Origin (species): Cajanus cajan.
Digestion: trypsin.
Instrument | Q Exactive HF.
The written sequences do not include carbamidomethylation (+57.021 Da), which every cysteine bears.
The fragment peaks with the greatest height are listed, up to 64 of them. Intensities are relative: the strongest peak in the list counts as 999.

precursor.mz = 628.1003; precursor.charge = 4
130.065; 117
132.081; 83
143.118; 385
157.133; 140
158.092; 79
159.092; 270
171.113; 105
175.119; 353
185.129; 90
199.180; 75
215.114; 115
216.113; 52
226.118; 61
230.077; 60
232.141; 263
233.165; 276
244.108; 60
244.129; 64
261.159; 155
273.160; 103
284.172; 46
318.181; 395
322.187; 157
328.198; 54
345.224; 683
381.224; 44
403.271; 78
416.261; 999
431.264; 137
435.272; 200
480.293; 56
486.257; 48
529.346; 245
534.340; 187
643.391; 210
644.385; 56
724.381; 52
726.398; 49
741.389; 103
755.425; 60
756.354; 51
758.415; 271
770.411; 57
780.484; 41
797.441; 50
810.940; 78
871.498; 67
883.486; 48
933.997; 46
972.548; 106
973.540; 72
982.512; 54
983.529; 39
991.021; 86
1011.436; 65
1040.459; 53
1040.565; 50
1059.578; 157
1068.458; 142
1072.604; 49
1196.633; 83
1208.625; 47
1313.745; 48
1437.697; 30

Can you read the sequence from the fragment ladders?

Precursor m/z = 628.1003, charge = 4+, neutral mass = 2508.372 Da.

The y series is read from the C-terminus and starts from water plus a proton (19.018):
y1 175.119: +156.101 = R
y2 232.141: +57.022 = G
y3 345.224: +113.083 = L/I
y4 416.261: +71.037 = A
y5 529.346: +113.085 = L/I
y6 643.391: +114.045 = N
y7 758.415: +115.024 = possibly D
y8 871.498: +113.083 = L/I
y9 972.548: +101.050 = T
y10 1059.578: +87.030 = S
y11 1196.633: +137.055 = H
The whole peptide (MH+) lies 1312.75 above the last y ion, matching a gap that this step does not resolve

b series, N-terminal residue first, counted from a proton (1.007):
b2 171.113: +170.106 = a gap that could be A + V, or G + L/I
b3 318.181: +147.068 = F
b4 431.264: +113.083 = L/I
b(n) 973.540: +542.276 = a gap that this step does not resolve
b(n) 1072.604: +99.064 = V
b(n) 1313.745: +241.141 = a gap that could be L/I + Q

Sequence with mass gaps: <170.106>FL<542.276>V<241.141>HSTL<115.024>NLALGR. L stands for leucine or isoleucine, which have the same mass.

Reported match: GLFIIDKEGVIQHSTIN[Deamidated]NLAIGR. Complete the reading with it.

GL weighs 170.106, for the gap of 170.106.
IDKEG weighs 542.270, for the gap of 542.276.
IQ weighs 241.143, for the gap of 241.141.
N[Deamidated] weighs 115.027, for the gap of 115.024.
Total: 2508.370 Da calculated, 2508.372 Da from the precursor.

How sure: confident
Marked peaks: 175.119 (y1) | 232.141 (y2) | 345.224 (y3) | 416.261 (y4) | 529.346 (y5) | 643.391 (y6) | 758.415 (y7) | 871.498 (y8) | 972.548 (y9) | 1059.578 (y10) | 1196.633 (y11) | 797.441 (y15++) | 983.529 (y18++) | 171.113 (b2) | 318.181 (b3) | 431.264 (b4) | 973.540 (b9) | 1072.604 (b10) | 1313.745 (b12) | 933.997 (b17++) | 991.021 (b18++) | 158.092 (y1-NH3) | 215.114 (y2-NH3) | 328.198 (y3-NH3) | 741.389 (y7-NH3) | 810.940 (b15-H2O++) | 982.512 (b18-NH3++) | 143.118 (a2) | 403.271 (a4) | 157.133 (int. LA-CO) | 185.129 (int. LA) | 230.077 (int. N[Deamidated]N) | 233.165 (int. LF-CO) | 244.129 (int. DK) | 261.159 (int. LF) | 486.257 (int. IDKE)